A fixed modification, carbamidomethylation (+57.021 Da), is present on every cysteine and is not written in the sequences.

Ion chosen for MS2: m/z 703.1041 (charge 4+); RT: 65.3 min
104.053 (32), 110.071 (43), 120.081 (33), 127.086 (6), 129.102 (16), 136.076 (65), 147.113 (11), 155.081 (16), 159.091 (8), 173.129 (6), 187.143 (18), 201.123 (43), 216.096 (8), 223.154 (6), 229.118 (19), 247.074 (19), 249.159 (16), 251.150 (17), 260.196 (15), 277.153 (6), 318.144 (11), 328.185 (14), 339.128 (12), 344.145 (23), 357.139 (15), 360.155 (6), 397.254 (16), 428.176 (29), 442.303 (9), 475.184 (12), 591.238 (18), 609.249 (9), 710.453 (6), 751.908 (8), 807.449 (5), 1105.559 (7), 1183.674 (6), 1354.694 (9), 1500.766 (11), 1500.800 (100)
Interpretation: ETSGAYIMDIDLPGYTEKDVTIHLK
Estimated probability: 0.90
PTMs: none
Theoretical neutral mass: 2808.3892 Da
Mass error: -0.7 ppm
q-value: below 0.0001
Residues the ladder does not order: E1-Y6, I7-D11, P13-Y15, T16-D19, V20-I22
Ions assigned: y1+ +K at 147.113, y2+ +L at 260.196, y3+ +H at 397.254, y6+ +VTI at 710.453, y10+ at 1183.674, y13+ +PGY at 1500.800, y14++ +L at 807.449, b6+ at 609.249, y1-H2O+ at 129.102, b4-H2O+ at 357.139, b5-H2O+ at 428.176, b6-H2O+ at 591.238, internal-PG-CO at 127.086, internal-PG at 155.081, internal-VT-CO at 173.129, internal-VT at 201.123, internal-SGA at 216.096, internal-IH-CO at 223.154, internal-DI at 229.118, internal-MD at 247.074, internal-YI-CO at 249.159, internal-IH at 251.150, internal-YI at 277.153, internal-PGY at 318.144, internal-DID at 344.145, internal-IMD at 360.155, internal-MDID at 475.184, M immonium at 104.053, H immonium at 110.071, Y immonium at 136.076

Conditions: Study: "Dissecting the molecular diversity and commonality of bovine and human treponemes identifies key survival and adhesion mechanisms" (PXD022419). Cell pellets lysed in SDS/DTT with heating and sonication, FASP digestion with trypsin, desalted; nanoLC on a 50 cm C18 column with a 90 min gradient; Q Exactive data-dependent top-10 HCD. Conditions of this sample: material: cell pellet. Peptides were produced with trypsin as the protease. The data come from Q Exactive.